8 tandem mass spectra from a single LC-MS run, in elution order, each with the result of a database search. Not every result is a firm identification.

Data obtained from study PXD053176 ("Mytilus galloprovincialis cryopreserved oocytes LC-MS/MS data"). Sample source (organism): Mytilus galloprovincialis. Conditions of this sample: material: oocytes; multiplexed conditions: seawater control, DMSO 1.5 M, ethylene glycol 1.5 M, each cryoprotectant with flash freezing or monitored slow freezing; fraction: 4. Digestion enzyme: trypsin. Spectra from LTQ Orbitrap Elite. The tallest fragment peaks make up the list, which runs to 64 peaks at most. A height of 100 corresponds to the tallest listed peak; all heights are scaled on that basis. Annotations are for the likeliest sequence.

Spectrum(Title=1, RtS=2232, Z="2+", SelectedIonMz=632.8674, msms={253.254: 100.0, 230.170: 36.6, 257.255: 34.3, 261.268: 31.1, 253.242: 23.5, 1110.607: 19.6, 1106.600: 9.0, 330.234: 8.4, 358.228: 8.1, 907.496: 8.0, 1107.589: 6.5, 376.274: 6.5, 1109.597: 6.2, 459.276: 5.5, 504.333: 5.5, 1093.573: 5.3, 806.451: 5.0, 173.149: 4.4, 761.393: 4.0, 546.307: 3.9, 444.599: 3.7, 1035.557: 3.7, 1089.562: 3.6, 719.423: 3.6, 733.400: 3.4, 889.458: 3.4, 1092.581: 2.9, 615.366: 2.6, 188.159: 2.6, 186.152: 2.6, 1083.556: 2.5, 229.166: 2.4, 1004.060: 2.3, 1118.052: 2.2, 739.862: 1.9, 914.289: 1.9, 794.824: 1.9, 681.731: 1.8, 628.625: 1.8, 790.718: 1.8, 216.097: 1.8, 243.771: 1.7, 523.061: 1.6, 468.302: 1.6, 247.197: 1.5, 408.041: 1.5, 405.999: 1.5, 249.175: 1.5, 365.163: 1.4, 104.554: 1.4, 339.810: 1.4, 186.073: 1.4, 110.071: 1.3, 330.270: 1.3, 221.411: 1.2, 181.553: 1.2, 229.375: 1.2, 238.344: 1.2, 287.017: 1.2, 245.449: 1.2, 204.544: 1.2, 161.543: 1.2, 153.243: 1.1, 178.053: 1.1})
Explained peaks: y1+ at 376.274 | y2+ at 504.333 | y4+ at 719.423 | y5+ at 806.451 | y6+ at 907.496 | b1+ at 358.228 | b2+ at 459.276 | b3+ at 546.307 | b5+ at 761.393 | b6+ at 889.458 | y3-NH3+ at 615.366 | a1+ at 330.234 | a5+ at 733.400 | tag ion at 230.170
Possible peptides:
- [TMT6plex]-QTSSQQK[TMT6plex], probability 55%
- other, probability 45%
Precursor neutral mass: 1263.720 Da

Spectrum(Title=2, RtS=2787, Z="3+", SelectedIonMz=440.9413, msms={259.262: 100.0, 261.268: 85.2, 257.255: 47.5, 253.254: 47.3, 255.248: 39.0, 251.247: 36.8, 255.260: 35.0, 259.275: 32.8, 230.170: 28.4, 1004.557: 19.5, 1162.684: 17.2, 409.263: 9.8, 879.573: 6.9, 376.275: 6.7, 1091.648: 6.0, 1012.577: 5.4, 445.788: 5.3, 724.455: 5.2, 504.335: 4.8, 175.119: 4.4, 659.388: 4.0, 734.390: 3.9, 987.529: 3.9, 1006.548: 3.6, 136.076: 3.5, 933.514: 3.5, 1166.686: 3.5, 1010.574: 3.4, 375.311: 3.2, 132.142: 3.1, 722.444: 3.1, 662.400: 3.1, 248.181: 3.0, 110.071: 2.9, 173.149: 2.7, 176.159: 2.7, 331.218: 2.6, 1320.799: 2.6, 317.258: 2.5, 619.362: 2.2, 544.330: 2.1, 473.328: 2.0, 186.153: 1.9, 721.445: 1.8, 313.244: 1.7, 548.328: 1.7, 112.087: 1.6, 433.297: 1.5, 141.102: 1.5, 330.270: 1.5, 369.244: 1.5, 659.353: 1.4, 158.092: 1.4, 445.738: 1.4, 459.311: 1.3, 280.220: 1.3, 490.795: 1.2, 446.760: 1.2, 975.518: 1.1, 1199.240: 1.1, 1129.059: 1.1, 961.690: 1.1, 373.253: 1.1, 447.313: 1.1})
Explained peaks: none made
Possible peptides: unknown
Precursor neutral mass: 1319.802 Da

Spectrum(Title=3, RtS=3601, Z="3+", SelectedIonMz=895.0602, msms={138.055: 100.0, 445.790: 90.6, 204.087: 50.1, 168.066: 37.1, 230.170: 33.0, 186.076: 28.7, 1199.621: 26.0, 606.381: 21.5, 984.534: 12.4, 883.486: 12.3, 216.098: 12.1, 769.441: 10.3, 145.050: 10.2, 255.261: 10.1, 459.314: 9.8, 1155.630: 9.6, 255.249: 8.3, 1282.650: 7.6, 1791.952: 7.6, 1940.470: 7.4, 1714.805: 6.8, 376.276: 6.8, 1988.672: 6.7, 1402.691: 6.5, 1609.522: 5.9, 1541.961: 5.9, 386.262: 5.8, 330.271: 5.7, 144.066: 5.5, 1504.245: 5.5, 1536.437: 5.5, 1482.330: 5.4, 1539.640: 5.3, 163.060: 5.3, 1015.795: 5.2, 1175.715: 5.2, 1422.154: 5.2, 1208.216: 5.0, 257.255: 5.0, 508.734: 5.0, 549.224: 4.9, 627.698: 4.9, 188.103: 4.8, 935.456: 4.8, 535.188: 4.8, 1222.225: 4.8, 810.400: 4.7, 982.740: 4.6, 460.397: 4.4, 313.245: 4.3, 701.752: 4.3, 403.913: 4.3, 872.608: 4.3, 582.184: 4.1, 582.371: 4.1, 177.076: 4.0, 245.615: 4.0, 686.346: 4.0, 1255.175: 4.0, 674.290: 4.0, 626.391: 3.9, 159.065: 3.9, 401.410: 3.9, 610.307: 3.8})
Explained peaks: y1+ at 376.276 | y8+ at 1199.621 | tag ion at 230.170
Possible peptides:
- [Acetyl]-MTEFVDC[Carbamidomethyl]DSDIELFEM[Oxidation]SAEK[TMT6plex], probability 35%
- other, probability 65%
Precursor neutral mass: 2682.159 Da

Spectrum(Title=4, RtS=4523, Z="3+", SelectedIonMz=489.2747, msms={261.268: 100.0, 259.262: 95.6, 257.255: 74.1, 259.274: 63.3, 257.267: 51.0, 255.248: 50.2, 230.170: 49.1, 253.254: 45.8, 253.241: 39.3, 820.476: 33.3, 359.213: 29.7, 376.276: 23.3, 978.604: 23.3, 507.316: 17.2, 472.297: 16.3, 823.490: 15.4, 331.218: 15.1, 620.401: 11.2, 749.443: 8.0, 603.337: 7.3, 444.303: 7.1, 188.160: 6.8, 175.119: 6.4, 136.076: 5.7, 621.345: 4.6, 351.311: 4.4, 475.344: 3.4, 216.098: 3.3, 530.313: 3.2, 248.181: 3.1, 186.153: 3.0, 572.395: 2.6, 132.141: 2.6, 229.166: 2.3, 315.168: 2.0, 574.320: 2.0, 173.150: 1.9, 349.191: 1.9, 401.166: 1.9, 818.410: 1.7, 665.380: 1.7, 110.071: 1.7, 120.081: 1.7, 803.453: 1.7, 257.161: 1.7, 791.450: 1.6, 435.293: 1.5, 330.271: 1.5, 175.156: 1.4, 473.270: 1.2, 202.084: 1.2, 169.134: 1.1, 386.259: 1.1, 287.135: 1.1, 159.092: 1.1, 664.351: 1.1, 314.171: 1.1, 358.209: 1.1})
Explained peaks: none made
Possible peptides: unidentified
Precursor neutral mass: 1464.802 Da

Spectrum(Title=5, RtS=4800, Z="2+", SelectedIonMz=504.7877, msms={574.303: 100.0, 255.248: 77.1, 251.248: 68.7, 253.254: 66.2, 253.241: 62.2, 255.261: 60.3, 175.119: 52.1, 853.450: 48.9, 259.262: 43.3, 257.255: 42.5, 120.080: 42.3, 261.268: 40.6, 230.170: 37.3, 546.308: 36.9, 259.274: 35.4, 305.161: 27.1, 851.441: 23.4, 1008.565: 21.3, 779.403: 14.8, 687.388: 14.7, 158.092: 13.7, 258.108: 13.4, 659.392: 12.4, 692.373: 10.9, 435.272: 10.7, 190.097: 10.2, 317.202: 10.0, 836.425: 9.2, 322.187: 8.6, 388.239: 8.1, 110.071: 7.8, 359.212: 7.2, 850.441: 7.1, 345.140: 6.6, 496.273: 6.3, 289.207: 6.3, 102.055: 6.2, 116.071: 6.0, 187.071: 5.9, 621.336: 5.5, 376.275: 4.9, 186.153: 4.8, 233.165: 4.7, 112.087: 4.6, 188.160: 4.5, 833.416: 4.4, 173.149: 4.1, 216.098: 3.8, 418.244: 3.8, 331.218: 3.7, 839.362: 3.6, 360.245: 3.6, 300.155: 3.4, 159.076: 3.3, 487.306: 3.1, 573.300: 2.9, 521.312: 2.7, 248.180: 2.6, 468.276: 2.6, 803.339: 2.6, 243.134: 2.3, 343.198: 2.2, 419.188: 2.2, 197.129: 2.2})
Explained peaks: y1+ at 175.119 | y2+ at 322.187 | y3+ at 435.272 | y5+ at 621.336 | y6+ at 692.373 | b1+ at 317.202 | b2+ at 388.239 | b4+ at 574.303 | b5+ at 687.388 | y1-NH3+ at 158.092 | y2-NH3+ at 305.161 | y3-NH3+ at 418.244 | y4-H2O+ at 546.308 | a1+ at 289.207 | a2+ at 360.245 | a5+ at 659.392 | prec-NH3++ at 496.273 | prec+ at 1008.565 | AGE internal at 258.108 | GEI internal at 300.155 | immonium E at 102.055 | immonium R-NH3 at 112.087 | immonium F at 120.080 | tag ion at 230.170
Possible peptides:
- [TMT6plex]-SAGEIFR, probability 55%
- other, probability 45%
Precursor neutral mass: 1007.561 Da

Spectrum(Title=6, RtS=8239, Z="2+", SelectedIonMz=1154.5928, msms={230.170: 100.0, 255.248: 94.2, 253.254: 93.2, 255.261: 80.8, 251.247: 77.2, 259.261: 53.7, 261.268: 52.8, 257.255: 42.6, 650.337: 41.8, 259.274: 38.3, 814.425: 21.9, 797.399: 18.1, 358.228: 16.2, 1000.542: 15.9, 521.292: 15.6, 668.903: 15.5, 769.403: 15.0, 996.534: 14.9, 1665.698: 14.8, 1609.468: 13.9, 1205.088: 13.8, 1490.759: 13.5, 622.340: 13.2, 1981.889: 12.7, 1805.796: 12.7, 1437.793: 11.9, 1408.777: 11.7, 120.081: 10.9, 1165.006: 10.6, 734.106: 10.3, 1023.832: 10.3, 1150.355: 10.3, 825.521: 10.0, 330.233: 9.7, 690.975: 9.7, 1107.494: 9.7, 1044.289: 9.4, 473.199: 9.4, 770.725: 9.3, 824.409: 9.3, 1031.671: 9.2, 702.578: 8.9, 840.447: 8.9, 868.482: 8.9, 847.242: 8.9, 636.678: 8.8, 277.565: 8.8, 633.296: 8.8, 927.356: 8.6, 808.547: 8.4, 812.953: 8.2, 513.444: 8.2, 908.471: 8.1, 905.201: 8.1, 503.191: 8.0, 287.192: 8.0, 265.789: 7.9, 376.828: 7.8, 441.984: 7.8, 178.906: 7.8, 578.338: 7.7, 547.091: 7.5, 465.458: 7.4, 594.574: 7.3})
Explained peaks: b1+ at 287.192 | b2+ at 358.228 | b3+ at 521.292 | b4+ at 650.337 | b5+ at 797.399 | a2+ at 330.233 | a4+ at 622.340 | a5+ at 769.403 | immonium F at 120.081 | tag ion at 230.170
Possible peptides:
- [TMT6plex]-GAYEFK[TMT6plex]PITSDTTEFGS, probability 40%
- other, probability 60%
Precursor neutral mass: 2307.171 Da

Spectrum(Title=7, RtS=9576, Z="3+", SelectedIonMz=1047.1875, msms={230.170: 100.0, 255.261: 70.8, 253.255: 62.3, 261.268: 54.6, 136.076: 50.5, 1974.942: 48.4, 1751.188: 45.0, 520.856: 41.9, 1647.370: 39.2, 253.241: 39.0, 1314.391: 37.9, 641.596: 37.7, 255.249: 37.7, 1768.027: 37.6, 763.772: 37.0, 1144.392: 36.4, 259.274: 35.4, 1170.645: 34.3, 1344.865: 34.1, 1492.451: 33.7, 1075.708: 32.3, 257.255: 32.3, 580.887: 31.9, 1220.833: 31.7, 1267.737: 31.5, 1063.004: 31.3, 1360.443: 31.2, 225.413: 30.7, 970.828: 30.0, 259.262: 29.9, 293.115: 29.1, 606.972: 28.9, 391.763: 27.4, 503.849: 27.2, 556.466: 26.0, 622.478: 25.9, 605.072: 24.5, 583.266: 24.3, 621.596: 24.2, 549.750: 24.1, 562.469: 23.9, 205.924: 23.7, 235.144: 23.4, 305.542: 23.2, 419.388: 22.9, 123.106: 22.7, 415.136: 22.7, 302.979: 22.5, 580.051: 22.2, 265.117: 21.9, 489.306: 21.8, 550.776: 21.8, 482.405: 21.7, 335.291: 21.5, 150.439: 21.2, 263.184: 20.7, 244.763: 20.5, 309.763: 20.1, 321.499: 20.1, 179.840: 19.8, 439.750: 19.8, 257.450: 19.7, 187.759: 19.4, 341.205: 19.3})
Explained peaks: none made
Possible peptides: no confident match
Precursor neutral mass: 3138.541 Da

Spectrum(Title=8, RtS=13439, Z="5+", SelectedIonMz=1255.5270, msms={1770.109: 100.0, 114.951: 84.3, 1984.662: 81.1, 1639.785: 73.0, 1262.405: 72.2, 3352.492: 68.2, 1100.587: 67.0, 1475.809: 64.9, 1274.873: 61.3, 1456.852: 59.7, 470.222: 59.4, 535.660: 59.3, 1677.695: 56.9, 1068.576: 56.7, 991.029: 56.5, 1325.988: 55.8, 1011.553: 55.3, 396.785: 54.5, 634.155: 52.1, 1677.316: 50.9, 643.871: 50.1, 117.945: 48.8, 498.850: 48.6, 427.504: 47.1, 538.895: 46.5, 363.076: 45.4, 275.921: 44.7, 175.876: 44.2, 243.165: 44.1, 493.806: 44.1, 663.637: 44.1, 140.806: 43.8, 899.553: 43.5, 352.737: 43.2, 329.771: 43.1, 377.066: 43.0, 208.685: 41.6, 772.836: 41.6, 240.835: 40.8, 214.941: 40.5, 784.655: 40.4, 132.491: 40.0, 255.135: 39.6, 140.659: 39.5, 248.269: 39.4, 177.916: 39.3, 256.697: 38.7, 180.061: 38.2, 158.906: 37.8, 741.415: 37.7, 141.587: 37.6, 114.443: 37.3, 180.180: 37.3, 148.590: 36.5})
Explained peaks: none made
Possible peptides: none found
Precursor neutral mass: 6272.599 Da